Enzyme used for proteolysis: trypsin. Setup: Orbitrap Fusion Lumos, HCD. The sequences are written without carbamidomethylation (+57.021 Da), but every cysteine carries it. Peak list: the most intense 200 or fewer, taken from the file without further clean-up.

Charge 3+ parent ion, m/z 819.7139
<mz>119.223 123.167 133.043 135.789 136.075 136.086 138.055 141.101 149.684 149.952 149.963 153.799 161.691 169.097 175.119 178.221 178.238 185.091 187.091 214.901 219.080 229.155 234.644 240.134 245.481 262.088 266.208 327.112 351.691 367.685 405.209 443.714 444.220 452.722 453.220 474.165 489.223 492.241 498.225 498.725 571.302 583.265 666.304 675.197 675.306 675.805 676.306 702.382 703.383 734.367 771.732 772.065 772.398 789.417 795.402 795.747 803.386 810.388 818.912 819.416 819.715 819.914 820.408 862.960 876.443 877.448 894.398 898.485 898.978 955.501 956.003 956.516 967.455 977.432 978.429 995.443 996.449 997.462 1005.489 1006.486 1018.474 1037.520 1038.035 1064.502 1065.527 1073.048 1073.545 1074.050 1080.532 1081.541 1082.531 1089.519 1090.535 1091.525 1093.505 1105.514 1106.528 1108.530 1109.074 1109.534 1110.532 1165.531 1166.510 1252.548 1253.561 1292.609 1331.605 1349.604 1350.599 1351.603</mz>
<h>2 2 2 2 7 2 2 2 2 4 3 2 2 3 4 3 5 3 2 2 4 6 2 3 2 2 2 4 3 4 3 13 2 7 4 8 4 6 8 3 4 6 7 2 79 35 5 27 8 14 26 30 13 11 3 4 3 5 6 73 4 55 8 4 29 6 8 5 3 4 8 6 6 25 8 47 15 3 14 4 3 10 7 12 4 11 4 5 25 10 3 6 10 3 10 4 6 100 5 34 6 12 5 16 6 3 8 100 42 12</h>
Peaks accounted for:
175.119	y1
405.209	y3
492.241	y4
702.382	y6
351.691	y6++
789.417	y7
876.443	y8
1005.489	y9
1165.531	y10
583.265	y10++
1252.548	y11
1349.604	y12
675.306	y12++
571.302	b4
734.367	b5
367.685	b5++
894.398	b6
995.443	b7
498.225	b7++
1108.530	b8
1292.609	b10
1331.605	y12-H2O
666.304	y12-H2O++
977.432	b7-H2O
489.223	b7-H2O++
1090.535	b8-H2O
1080.532	a8
819.715	p+++
185.091	internal-PS
262.088	internal-CT
474.165	internal-PSCE
133.043	immonium C(cam)
136.075	immonium Y
498.725	b7++ isotope
675.805	y12++ isotope
676.306	y12++ 2nd isotope
703.383	y6 isotope
877.448	y8 isotope
978.429	b7-H2O isotope
996.449	b7 isotope
997.462	b7 2nd isotope
1006.486	y9 isotope
1081.541	a8 isotope
1109.534	b8 isotope
1110.532	b8 2nd isotope
1253.561	y11 isotope
1350.599	y12 isotope
1351.603	y12 2nd isotope
Best match: VRWEYCTIPSCESSPLSTER [0.99]
Backbone bonds with an ion: 14 of 19
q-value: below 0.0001
Order not fixed by the main ion series: V1-E4, P15-L16, T18-E19